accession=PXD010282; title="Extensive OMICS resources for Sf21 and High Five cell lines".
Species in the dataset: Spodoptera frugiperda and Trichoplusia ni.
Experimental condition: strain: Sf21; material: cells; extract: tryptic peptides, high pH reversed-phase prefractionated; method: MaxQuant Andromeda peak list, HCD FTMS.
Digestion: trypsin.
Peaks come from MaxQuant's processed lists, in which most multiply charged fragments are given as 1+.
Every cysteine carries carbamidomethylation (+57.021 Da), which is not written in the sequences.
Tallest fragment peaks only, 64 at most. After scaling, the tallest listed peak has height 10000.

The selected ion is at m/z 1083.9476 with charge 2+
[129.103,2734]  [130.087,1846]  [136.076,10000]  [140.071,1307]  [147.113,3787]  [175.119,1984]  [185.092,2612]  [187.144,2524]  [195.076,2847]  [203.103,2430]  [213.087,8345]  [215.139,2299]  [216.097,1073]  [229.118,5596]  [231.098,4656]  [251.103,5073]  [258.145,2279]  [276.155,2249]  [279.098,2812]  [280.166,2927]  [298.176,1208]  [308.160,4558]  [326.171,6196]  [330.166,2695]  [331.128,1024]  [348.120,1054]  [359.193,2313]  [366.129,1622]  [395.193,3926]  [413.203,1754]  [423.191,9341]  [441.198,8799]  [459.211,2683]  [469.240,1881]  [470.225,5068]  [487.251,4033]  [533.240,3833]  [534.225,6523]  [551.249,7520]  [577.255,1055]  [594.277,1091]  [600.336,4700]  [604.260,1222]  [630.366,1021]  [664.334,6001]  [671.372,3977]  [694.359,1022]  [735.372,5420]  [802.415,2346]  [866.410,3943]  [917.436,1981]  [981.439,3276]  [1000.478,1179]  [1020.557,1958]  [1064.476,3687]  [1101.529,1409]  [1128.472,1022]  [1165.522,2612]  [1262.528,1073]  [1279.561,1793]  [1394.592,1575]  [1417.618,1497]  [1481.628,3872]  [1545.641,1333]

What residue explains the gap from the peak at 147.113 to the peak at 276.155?
That is a gap of 129.042, so it matches glutamate (E) (residue mass 129.043).

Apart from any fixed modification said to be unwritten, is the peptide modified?
Yes; oxidation on M10 and oxidation on M16.

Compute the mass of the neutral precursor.
It is 2165.881 Da, since (m/z − 1.00728) × 2 gives that value.

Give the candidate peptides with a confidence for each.
ETLDYSDNTM[Oxidation]DMAIQM[Oxidation]EK (secure, 99%)

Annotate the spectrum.
y1-H2O = 129.103, y1-NH3 = 130.087, imm Y = 136.076, y1 = 147.113, int. TL-CO = 187.144, a2 = 203.103, b2-H2O = 213.087, int. TL = 215.139, int. NT = 216.097, int. LD = 229.118, b2 = 231.098, int. YS = 251.103, y2-H2O = 258.145, y2 = 276.155, int. DY = 279.098, b3-H2O = 326.171, int. TLD = 330.166, int. DNT = 331.128, int. DYS-H2O = 348.120, y3-CH4SO = 359.193, int. DYS = 366.129, y3 = 423.191, b4-H2O = 441.198, b4 = 459.211, y4-CH4SO = 487.251, y4-H2O = 533.240, y4-NH3 = 534.225, y4 = 551.249, y5-CH4SO = 600.336, b5-H2O = 604.260, y5 = 664.334, y6-CH4SO = 671.372, y6 = 735.372, y7-CH4SO = 802.415, y7 = 866.410, y8-CH4SO = 917.436, y8 = 981.439, y9-CH4SO = 1064.476, y9 = 1128.472, y10-CH4SO = 1165.522, y11-CH4SO = 1279.561, y12-CH4SO = 1394.592, y13-CH4SO = 1481.628

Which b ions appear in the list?
b2 and b4.